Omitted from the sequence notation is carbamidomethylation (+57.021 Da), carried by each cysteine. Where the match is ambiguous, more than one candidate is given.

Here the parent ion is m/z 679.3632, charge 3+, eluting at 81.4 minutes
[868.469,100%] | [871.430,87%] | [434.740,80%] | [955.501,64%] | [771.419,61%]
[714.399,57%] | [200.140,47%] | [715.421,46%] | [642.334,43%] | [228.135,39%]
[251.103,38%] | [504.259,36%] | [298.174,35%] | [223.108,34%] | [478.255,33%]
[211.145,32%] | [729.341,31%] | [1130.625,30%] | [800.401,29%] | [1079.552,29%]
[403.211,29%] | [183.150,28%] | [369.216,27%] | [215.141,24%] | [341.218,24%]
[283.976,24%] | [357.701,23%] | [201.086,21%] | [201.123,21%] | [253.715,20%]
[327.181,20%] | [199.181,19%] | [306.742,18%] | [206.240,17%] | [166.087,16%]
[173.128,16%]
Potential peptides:
1. KDEWGLAAPISPGPLTPMR, very likely
Modifications: none; Precursor error: +5.7 ppm; Intensity explained: 58%; Backbone bonds with an ion: 8 of 18; Protein: Microtubule-associated protein 2 (Map2, P20357)
Identified fragments:
403.211 → y3
504.259 → y4
714.399 → y6
357.701 → y6(2+)
771.419 → y7
868.469 → y8
434.740 → y8(2+)
955.501 → y9
478.255 → y9(2+)
800.401 → b7
871.430 → b8
173.128 → internal IS-28
183.150 → internal PI-28
201.123 → internal IS
211.145 → internal PI
215.141 → internal LT
298.174 → internal PIS

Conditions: The sample originates from Mus musculus. Whole mouse brain lysed in SDC, reduced/alkylated, trypsin digested, HLB-SPE cleanup; Easy-nLC 1000 with 7 cm C18-AQ column, 12 or 120 min gradients, Q Exactive positive mode, top-15 DDA HCD. Sample conditions: material: brain tryptic digest; dose: 100 ng peptide injected. Digestion was done with trypsin. Fragmentation was carried out by HCD, with Q Exactive as the instrument.